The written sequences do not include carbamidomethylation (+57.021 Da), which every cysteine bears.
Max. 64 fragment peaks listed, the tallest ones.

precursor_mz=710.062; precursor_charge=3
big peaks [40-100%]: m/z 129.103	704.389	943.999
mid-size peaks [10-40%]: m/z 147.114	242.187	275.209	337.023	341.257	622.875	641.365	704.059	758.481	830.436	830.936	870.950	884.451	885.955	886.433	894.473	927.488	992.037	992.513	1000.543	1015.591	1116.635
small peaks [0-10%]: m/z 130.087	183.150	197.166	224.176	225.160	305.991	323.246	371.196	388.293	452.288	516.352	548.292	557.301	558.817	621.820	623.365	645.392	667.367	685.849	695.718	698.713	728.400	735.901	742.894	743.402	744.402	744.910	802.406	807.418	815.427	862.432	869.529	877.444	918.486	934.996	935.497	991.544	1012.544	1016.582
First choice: KLVQGDQDKTEQLEQLKK
Reliability: 0.99
Calculated monoisotopic mass: 2127.1535 Da; Bonds covered: 15 of 17; Source protein: Calcium-binding and coiled-coil domain-containing protein 2 (CALCOCO2, Q13137); Organism: Homo sapiens; Precursor neutral mass: 2127.164 Da; Stretches of unproven order: G5-D6, Q7-D8
Peak annotations:
129.10 → y1-H2O
130.09 → y1-NH3
147.11 → y1
224.18 → b2-H2O
225.16 → b2-NH3
242.19 → b2
275.21 → y2
323.25 → b3-H2O
341.26 → b3
371.20 → internal EQL
388.29 → y3
452.29 → b4-NH3
516.35 → y4
548.29 → b10-H2O^2
557.30 → b10^2
558.82 → y9^2
621.82 → b11^2
622.88 → y10^2
641.37 → b6
645.39 → y5
667.37 → y17^3
685.85 → b12^2
704.06 → prec-H2O^3
704.39 → prec-NH3^3
735.90 → y12-NH3^2
744.40 → y12^2
744.91 → y12^2 M+1
758.48 → y6
830.44 → y14^2
830.94 → y14^2 M+1
862.43 → b15-NH3^2
870.95 → b15^2
884.45 → b8
885.96 → y15-NH3^2
894.47 → y15^2
918.49 → b16-H2O^2
927.49 → b16^2
935.00 → y16-H2O^2
935.50 → y16-NH3^2
944.00 → y16^2
991.54 → b17^2
992.04 → y17-NH3^2
1000.54 → y17^2
1012.54 → b9
1015.59 → y8
1116.64 → y9

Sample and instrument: Organism of origin: Homo sapiens. Fragmentation method: HCD.